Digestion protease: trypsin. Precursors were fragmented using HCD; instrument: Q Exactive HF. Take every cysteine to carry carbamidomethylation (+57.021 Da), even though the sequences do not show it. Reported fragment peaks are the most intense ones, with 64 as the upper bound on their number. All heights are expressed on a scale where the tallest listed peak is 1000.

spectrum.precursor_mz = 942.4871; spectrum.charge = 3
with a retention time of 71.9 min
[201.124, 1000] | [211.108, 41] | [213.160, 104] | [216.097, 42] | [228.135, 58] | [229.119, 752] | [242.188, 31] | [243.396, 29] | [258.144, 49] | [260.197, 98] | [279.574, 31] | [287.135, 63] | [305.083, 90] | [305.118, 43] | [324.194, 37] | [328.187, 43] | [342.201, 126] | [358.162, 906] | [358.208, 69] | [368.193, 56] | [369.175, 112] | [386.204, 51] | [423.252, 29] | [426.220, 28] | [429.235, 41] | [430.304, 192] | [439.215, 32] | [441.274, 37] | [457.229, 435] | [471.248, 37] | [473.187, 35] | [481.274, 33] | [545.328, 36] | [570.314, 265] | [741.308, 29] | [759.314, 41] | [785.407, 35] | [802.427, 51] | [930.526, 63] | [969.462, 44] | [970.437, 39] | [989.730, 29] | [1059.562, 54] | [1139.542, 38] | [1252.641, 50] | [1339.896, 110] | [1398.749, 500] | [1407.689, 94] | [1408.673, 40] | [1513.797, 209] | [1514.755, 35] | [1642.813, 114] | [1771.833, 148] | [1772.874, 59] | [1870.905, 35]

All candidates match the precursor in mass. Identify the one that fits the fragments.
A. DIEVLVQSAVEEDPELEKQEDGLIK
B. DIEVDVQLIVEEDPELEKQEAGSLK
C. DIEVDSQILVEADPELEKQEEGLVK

A - DIEVLVQSAVEEDPELEKQEDGLIK.

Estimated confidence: confident
Assigned peaks: {"a(2)": 201.12, "b(3)": 358.16, "b(2)": 229.12, "y(12)": 1398.75, "b(4)": 457.23, "b(5)": 570.31, "y(4)": 430.30, "y(15)": 1771.83, "internal IEV": 342.20, "y(14)": 1642.81, "internal VL": 213.16, "y(2)": 260.20, "y(8)": 930.53, "internal QSA": 287.14, "internal VQ": 228.14, "internal EKQ-H2O": 368.19, "y(9)": 1059.56, "y(7)": 802.43, "internal EKQ": 386.20, "internal EK": 258.14, "internal QS": 216.10, "a(4)": 429.24, "b(2)-H2O": 211.11, "internal EVLV": 441.27, "internal IEV-H2O": 324.19, "y(5)": 545.33, "y(7)-NH3": 785.41, "internal VEED": 473.19, "y(16)": 1870.91, "b(4)-H2O": 439.22, "y(2)-H2O": 242.19}